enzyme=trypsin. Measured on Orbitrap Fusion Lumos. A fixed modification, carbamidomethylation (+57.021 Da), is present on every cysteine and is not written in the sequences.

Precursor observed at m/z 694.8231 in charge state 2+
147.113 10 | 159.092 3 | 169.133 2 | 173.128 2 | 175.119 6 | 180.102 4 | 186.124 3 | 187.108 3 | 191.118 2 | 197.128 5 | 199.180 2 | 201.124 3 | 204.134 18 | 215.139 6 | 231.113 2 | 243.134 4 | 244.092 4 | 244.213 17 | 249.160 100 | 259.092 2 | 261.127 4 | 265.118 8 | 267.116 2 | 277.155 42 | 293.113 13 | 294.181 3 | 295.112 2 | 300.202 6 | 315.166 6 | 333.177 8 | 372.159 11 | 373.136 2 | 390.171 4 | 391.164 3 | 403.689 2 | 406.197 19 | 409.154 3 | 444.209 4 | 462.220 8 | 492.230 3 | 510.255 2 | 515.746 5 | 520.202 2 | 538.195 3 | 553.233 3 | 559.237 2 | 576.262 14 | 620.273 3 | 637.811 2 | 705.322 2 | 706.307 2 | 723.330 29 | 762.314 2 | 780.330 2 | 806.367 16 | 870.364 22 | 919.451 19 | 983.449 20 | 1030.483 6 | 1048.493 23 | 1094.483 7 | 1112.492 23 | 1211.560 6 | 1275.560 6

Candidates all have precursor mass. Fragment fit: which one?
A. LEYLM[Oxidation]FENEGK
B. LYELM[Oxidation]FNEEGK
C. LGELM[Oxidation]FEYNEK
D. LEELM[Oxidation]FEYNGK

The peptide is LYELM[Oxidation]FNEEGK (B).

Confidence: 99%
What each peak is:
| m/z | ion |
|---|---|
| 249.160 | a2 |
| 277.155 | b2 |
| 723.330 | y6 |
| 1112.492 | y9 |
| 1048.493 | y9-CH4SO |
| 870.364 | y7 |
| 983.449 | y8 |
| 406.197 | b3 |
| 919.451 | y8-CH4SO |
| 204.134 | y2 |
| 806.367 | y7-CH4SO |
| 576.262 | y5 |
| 293.113 | internal YE |
| 372.159 | internal ELM[Oxidation]-H2O |
| 147.113 | y1 |
| 462.220 | y4 |
| 265.118 | internal YE-CO |
| 333.177 | y3 |
| 1094.483 | y9-H2O |
| 215.139 | internal EL-CO |
| 315.166 | y3-H2O |
| 1211.560 | y10-CH4SO |
| 1275.560 | y10 |
| 444.209 | y4-H2O |
| 261.127 | internal LM[Oxidation] |
| 243.134 | internal EL |
| 390.171 | internal ELM[Oxidation] |
| 244.092 | internal NE |
| 538.195 | internal M[Oxidation]FNE |
| 492.230 | y8²⁺ |
| 186.124 | y2-H2O |
| 187.108 | y2-NH3 |
| 553.233 | internal YELM[Oxidation] |
| 409.154 | internal M[Oxidation]FN |
| 391.164 | internal FNE |
| 559.237 | y5-NH3 |
| 267.116 | internal M[Oxidation]F-CO |
| 259.092 | internal EE |
| 706.307 | y6-NH3 |
| 705.322 | y6-H2O |
| 373.136 | internal NEE |
| 295.112 | internal M[Oxidation]F |
| 520.202 | internal FNEE |